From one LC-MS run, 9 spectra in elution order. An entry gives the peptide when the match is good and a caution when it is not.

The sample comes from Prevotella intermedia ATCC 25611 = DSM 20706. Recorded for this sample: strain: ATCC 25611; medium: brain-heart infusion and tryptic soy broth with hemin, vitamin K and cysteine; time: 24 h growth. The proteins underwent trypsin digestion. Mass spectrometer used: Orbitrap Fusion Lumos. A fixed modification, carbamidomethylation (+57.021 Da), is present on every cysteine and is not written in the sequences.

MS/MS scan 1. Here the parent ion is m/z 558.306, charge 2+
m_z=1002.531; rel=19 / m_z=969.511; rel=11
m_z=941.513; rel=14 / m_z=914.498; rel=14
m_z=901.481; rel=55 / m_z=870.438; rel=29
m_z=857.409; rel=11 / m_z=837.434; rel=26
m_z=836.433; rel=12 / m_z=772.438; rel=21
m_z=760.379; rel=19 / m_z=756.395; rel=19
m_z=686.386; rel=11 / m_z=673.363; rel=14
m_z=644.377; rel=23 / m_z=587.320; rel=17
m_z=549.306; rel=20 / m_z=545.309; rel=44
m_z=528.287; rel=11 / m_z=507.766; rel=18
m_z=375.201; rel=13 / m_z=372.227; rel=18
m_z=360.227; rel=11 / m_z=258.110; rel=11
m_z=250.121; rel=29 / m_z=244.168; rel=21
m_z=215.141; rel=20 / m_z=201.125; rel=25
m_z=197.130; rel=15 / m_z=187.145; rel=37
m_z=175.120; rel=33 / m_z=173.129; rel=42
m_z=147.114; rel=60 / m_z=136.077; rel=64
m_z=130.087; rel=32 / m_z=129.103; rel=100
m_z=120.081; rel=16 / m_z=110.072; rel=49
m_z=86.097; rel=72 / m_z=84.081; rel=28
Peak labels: [(175.12, "y1 +R"), (375.20, "y3 +AE"), (545.31, "y5 +AV"), (644.38, "y6 +V"), (772.44, "y8 +GA"), (901.48, "y9 +E"), (1002.53, "y10 +T"), (215.14, "b2 +LT"), (528.29, "y5-NH3"), (197.13, "b2-H2O"), (187.15, "a2"), (549.31, "precursor-H2O++"), (258.11, "int. EGA"), (86.10, "immonium L/I")]
Peptide call: LTEGAVAVAER
Confidence in the match: secure
Chemical formula: C47H82N14O17
Calculated monoisotopic mass: 1114.5982 Da
Order not fixed by the main ion series: G4-A5, A7-V8, A9-E10
Probable second peptide in the scan: SIEVVTNPGAK (2+), giving y1 147.11, b2 201.13, y4 372.23, y6 587.32, y7 686.39, y9 914.50

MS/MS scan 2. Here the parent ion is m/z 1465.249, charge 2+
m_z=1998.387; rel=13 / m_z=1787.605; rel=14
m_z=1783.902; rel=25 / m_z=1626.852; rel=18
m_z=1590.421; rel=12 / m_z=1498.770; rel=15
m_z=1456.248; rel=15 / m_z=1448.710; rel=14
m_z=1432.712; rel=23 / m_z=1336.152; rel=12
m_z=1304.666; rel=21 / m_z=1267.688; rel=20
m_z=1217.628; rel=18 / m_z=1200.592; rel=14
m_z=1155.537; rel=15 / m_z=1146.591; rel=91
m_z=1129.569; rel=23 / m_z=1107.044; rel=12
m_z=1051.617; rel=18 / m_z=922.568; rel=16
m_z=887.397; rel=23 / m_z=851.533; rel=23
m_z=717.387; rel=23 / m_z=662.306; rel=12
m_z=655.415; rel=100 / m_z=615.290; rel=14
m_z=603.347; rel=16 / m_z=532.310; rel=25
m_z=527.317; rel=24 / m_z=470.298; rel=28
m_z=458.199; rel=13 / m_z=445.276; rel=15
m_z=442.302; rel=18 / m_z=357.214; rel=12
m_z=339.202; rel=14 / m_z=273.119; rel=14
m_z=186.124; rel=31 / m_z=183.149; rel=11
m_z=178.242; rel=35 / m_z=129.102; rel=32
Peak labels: [(445.28, "y4"), (532.31, "y5 +S"), (603.35, "y6 +A"), (717.39, "y7 +N"), (1146.59, "y11"), (1217.63, "y12 +A"), (1304.67, "y13 +S"), (1432.71, "y15 +GA"), (357.21, "b3 +KVE"), (470.30, "b4 +L"), (527.32, "b5 +G"), (655.42, "b6 +K"), (851.53, "b8 +PV"), (922.57, "b9 +A"), (1051.62, "b10 +E"), (1267.69, "b12 +SE"), (1783.90, "b18"), (1107.04, "b22++"), (129.10, "y1-H2O"), (1129.57, "y11-NH3"), (1200.59, "y12-NH3"), (339.20, "b3-H2O"), (442.30, "a4"), (1456.25, "precursor-H2O++"), (186.12, "int. GK"), (273.12, "int. NAS"), (615.29, "int. PANFNA")]
Peptide call: KVELGKPVAESETEGASAPANFNASNAIK
Confidence in the match: secure
Chemical formula: C126H205N35O45
Calculated monoisotopic mass: 2928.4829 Da
Order not fixed by the main ion series: K1-E3, P7-V8, S11-E12, T13-E14, G15-A16, P19-F22, N26-K29

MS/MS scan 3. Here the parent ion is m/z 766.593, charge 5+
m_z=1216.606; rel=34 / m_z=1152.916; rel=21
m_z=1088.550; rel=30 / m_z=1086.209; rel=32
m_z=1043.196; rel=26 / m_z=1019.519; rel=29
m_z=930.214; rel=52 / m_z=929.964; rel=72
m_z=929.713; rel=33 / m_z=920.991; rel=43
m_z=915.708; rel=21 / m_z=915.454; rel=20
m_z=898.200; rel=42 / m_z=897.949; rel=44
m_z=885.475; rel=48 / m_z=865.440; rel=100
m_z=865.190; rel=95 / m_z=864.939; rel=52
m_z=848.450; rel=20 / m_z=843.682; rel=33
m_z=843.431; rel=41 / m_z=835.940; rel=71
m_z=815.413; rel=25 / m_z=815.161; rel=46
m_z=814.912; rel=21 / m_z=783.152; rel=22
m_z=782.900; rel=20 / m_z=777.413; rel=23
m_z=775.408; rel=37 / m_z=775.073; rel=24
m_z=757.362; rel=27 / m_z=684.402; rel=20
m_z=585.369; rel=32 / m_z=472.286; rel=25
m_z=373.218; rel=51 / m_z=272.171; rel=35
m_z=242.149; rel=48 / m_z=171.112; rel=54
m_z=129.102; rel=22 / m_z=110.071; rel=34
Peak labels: [(835.94, "y15++"), (885.48, "y16++ +V"), (920.99, "y17++ +A"), (775.07, "y21+++"), (1019.52, "y27+++"), (1043.20, "y28+++ +A"), (1086.21, "y29+++ +E"), (1152.92, "y31+++ +SL"), (171.11, "b2 +IG"), (242.15, "b3 +A"), (110.07, "immonium H"), (775.41, "y21+++ 13C")]
Peptide call: IGAMSLEAYDGRIEPFTHAVHAVRPHQGQIETAAR
Confidence in the match: probable
Chemical formula: C167H262N52O50S
Calculated monoisotopic mass: 3827.9278 Da
Order not fixed by the main ion series: I1-G2, S5-L6, Y9-E14, P15-H18, H21-R35

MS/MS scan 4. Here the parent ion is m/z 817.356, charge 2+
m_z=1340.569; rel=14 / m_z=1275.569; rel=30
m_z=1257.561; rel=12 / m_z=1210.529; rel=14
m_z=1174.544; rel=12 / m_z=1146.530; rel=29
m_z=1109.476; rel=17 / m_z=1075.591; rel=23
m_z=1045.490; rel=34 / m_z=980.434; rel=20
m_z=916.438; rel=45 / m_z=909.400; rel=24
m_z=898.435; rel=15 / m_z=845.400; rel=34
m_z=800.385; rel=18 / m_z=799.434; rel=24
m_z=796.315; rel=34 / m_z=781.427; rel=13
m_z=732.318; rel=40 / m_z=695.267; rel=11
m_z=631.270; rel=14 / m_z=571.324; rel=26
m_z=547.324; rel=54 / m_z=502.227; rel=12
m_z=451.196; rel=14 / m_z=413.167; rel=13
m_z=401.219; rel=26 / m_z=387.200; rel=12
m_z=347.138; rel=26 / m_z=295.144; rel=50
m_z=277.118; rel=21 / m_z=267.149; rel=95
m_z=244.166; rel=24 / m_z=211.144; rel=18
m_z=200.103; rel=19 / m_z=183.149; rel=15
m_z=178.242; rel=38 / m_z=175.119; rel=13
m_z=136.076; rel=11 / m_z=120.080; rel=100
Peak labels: [(175.12, "y1 +R"), (451.20, "y3 +EM[+15.9949]"), (695.27, "y5 +ED"), (796.32, "y6 +T"), (909.40, "y7 +L"), (980.43, "y8 +A"), (1109.48, "y9 +E"), (1210.53, "y10 +T"), (295.14, "b2 +FF"), (387.20, "y3-CH4SO"), (502.23, "y4-CH4SO"), (631.27, "y5-CH4SO"), (732.32, "y6-CH4SO"), (845.40, "y7-CH4SO"), (916.44, "y8-CH4SO"), (1146.53, "y10-CH4SO"), (1275.57, "y11-CH4SO"), (267.15, "a2"), (120.08, "immonium F")]
Peptide call: FFETEALTEDEM[+15.9949]R
Confidence in the match: secure
Chemical formula: C70H104N16O27S
Calculated monoisotopic mass: 1632.6978 Da
Order not fixed by the main ion series: E9-D10, E11-M12

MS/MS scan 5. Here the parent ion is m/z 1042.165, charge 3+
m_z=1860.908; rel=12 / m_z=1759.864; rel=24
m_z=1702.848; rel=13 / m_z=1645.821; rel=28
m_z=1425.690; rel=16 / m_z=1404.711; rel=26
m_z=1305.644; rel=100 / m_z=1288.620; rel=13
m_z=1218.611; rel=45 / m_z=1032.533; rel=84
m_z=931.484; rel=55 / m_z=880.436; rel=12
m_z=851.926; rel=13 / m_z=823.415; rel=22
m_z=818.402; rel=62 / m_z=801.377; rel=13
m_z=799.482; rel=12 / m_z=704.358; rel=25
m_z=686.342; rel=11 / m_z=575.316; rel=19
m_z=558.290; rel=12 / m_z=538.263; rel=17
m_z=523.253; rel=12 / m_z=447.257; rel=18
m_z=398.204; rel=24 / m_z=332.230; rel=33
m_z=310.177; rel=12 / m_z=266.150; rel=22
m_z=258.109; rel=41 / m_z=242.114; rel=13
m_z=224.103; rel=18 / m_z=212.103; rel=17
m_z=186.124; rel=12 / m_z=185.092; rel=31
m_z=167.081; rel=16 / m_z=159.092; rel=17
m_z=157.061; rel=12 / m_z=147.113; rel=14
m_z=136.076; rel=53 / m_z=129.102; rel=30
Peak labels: [(147.11, "y1 +K"), (129.10, "y1-H2O"), (523.25, "y9-NH3++"), (157.06, "b2-H2O"), (258.11, "b3-H2O"), (159.09, "immonium W")]
Peptide call: SSTPSVNGTFANATGGPGSVSWTLNEQDSKK
Confidence in the match: uncertain

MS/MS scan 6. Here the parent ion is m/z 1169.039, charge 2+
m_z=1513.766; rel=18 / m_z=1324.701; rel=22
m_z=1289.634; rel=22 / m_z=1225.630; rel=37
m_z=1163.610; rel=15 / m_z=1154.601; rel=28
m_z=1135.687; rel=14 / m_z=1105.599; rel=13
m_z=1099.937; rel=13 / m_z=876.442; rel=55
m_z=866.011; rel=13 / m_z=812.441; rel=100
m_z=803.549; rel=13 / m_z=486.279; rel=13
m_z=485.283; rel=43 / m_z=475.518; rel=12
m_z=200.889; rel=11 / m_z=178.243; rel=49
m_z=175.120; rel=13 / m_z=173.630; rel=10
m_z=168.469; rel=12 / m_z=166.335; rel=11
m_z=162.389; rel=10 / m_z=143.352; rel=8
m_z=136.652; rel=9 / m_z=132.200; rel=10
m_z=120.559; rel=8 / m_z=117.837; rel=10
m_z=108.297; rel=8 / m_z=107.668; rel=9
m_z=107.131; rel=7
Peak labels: [(175.12, "y1 +R"), (485.28, "y4 +PVN"), (876.44, "y7 +PFM[+15.9949]"), (1289.63, "y11"), (812.44, "y7-CH4SO"), (1154.60, "y10-CH4SO"), (1225.63, "y11-CH4SO"), (1324.70, "y12-CH4SO")]
Peptide call: GADSEAETTSVADNIPFM[+15.9949]PVNR
Confidence in the match: uncertain

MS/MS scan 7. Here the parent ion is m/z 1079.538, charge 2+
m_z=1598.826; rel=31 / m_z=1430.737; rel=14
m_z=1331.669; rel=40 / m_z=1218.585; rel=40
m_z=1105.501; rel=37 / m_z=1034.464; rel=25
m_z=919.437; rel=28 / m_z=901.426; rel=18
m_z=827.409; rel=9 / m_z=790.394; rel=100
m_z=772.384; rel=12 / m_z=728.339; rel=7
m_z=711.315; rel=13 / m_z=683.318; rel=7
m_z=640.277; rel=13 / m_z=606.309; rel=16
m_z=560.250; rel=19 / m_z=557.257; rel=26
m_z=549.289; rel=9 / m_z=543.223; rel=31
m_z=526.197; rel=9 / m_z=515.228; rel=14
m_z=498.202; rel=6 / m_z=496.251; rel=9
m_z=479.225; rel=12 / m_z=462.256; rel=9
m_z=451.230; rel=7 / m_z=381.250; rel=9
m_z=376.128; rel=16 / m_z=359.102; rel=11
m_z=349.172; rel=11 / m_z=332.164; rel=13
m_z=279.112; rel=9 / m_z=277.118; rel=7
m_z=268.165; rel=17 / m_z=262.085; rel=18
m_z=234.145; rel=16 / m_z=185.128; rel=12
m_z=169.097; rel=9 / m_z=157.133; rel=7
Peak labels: [(234.15, "y2 +SK"), (349.17, "y3 +D"), (462.26, "y4 +L"), (549.29, "y5 +S"), (606.31, "y6 +G"), (790.39, "y8 +PS"), (919.44, "y9 +E"), (1034.46, "y10 +D"), (1105.50, "y11 +A"), (1218.59, "y12 +L"), (1331.67, "y13 +I"), (1430.74, "y14 +V"), (1598.83, "y16 +PA"), (185.13, "b2 +AL"), (332.16, "b3 +M[+15.9949]"), (560.25, "b5 +NN"), (728.34, "b7 +PA"), (827.41, "b8 +V"), (772.38, "y8-H2O"), (901.43, "y9-H2O"), (268.17, "b3-CH4SO"), (496.25, "b5-CH4SO"), (543.22, "b5-NH3"), (640.28, "b6-NH3"), (711.32, "b7-NH3"), (157.13, "a2"), (169.10, "int. PA"), (262.09, "int. M[+15.9949]N"), (376.13, "int. M[+15.9949]NN"), (381.25, "int. PAVI"), (557.26, "int. PSGSLD")]
Peptide call: ALM[+15.9949]NNPAVILADEPSGSLDSK
Confidence in the match: secure
Chemical formula: C91H152N24O34S
Calculated monoisotopic mass: 2157.0623 Da
Order not fixed by the main ion series: A1-L2, P6-A7, P14-S15, S20-K21

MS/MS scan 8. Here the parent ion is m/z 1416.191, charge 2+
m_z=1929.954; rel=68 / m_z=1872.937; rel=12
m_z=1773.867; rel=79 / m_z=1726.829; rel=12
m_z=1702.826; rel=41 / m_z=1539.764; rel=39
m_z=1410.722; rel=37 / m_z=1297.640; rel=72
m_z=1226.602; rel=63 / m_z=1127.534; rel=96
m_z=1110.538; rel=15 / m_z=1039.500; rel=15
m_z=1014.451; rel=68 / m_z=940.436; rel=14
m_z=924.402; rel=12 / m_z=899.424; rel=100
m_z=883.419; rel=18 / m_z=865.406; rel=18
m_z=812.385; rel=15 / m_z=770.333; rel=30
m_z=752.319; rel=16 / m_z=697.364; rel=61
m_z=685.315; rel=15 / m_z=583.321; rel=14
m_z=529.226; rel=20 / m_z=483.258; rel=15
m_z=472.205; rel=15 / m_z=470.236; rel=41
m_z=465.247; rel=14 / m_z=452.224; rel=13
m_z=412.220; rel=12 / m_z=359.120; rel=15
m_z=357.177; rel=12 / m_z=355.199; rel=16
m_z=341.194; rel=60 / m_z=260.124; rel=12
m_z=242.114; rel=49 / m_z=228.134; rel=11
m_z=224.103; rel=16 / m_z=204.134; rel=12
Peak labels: [(204.13, "y2 +GK"), (341.19, "y3 +H"), (470.24, "y4 +E"), (583.32, "y5 +I"), (260.12, "b3 +GTT"), (452.22, "y4-H2O"), (242.11, "b3-H2O"), (355.20, "b4-H2O"), (412.22, "b5-H2O"), (483.26, "b6-H2O"), (770.33, "b9-H2O"), (883.42, "b10-H2O"), (940.44, "b11-H2O"), (1039.50, "b12-H2O"), (1110.54, "b13-H2O"), (228.13, "int. GIG"), (357.18, "int. LGAD"), (359.12, "int. GADD")]
Peptide call: GTTLGADDGIGVAYELAVLDSDDIEHGK
Confidence in the match: uncertain

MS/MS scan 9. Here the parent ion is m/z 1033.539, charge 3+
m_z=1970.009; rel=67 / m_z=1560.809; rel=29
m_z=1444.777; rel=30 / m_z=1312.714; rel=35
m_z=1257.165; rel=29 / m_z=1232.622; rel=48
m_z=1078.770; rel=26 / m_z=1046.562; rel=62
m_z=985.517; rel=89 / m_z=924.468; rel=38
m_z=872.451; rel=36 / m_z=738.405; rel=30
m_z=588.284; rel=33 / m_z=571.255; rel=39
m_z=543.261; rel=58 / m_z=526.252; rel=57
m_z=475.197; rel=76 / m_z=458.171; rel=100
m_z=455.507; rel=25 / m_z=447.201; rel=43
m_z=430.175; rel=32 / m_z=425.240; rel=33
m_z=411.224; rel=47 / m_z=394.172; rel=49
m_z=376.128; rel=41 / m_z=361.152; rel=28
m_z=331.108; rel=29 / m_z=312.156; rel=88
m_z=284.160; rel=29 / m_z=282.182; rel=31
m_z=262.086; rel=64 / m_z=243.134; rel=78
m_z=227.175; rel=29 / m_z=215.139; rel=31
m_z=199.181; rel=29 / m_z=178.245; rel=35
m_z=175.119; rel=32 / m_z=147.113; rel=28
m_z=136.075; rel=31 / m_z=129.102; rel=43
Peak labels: [(147.11, "y1 +K"), (1046.56, "y9"), (1232.62, "y11 +AD"), (1444.78, "y13 +VL"), (1970.01, "y18"), (985.52, "y18++"), (1312.71, "y24++"), (262.09, "b3 +GGM[+15.9949]"), (376.13, "b4 +N"), (475.20, "b5 +V"), (588.28, "b6 +I"), (129.10, "y1-H2O"), (458.17, "b5-NH3"), (571.26, "b6-NH3"), (447.20, "a5"), (199.18, "int. IL-CO"), (215.14, "int. LE-CO"), (227.18, "int. IL"), (243.13, "int. LE"), (284.16, "int. SVP"), (312.16, "int. VPD"), (361.15, "int. M[+15.9949]NV"), (411.22, "int. VPDV"), (526.25, "int. PDVVD"), (136.08, "immonium Y")]
Peptide call: GGM[+15.9949]NVILEISVPDVVDVLADHKTDAAYLK
Confidence in the match: probable
Chemical formula: C137H224N34O45S
Calculated monoisotopic mass: 3097.6006 Da
Order not fixed by the main ion series: G1-M3, L7-V11, P12-D16, V17-L18, A19-D20, H21-L28